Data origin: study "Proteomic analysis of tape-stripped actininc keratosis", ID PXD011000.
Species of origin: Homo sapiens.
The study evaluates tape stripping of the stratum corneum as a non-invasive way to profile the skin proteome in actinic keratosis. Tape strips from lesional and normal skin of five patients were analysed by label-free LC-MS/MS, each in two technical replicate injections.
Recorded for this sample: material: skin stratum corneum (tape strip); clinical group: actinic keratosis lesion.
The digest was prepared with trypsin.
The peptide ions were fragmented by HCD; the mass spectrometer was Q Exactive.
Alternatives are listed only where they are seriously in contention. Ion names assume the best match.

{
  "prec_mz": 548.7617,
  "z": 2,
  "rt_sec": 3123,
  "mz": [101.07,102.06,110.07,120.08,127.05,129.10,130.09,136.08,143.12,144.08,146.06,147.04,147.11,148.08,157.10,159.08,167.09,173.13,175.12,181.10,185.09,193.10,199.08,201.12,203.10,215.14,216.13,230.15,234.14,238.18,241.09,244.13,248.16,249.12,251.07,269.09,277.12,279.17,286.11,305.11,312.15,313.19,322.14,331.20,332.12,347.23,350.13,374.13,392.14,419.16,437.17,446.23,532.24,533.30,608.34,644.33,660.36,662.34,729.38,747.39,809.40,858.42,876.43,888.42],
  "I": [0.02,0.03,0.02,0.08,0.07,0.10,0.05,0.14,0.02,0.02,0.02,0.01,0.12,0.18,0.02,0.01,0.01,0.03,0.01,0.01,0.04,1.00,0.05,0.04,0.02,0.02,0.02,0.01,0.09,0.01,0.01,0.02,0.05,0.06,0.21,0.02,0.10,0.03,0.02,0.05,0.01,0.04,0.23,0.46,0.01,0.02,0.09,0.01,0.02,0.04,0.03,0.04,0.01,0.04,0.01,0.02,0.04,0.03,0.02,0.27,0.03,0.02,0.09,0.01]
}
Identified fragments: 147.11: y1 | 234.14: y2 | 331.20: y3 | 446.23: y4 | 660.36: y6 | 747.39: y7 | 876.43: y8 | 350.13: b2 | 437.17: b3 | 129.10: y1-H2O | 130.09: y1-NH3 | 216.13: y2-H2O | 313.19: y3-H2O | 729.38: y7-H2O | 858.42: y8-H2O | 332.12: b2-H2O | 419.16: b3-H2O | 532.24: b4-H2O | 193.10: a1 | 322.14: a2 | 157.10: int. PS-CO | 173.13: int. SL-CO | 185.09: int. PS | 201.12: int. SL | 215.14: int. LT | 102.06: immonium E | 136.08: immonium Y
Assignment: [Carbamidomethyl]-YESLTDPSK
Certainty: 85%
Other contenders: n/a
PTMs: carbamidomethylation on the N-terminus
Chemical formula: C47H73N11O19
Mass error: +0.4 ppm
Intensity explained: 70%
Bonds covered: 7 of 8
Neutral mass: 1095.509 Da